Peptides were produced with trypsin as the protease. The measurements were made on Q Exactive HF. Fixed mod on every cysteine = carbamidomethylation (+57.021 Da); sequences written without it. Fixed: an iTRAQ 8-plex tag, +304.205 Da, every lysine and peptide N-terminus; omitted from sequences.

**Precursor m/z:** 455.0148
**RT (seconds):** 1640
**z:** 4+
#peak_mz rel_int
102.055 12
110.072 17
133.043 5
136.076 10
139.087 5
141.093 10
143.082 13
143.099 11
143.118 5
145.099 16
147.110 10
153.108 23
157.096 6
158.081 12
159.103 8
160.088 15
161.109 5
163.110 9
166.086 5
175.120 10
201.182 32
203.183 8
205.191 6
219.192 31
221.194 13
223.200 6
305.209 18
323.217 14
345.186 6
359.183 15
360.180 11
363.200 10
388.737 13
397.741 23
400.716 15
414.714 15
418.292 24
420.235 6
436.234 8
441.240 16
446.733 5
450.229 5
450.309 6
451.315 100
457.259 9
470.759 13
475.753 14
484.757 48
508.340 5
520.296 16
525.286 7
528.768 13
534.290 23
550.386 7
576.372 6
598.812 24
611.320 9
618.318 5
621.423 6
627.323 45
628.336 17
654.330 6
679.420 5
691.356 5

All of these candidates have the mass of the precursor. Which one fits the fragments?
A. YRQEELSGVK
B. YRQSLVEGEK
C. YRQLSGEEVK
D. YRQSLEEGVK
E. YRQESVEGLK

Which one? E, YRQESVEGLK.

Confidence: 98%
Identified fragments: 102.06 [imm E], 136.08 [imm Y], 305.21 [cleaved tag], 441.24 [b4(2+)], 451.32 [y1], 475.75 [b5-H2O(2+)], 484.76 [b5(2+)], 525.29 [b6-H2O(2+)], 534.29 [b6(2+)], 598.81 [b7(2+)], 618.32 [b8-H2O(2+)], 621.42 [y3], 627.32 [b8(2+)]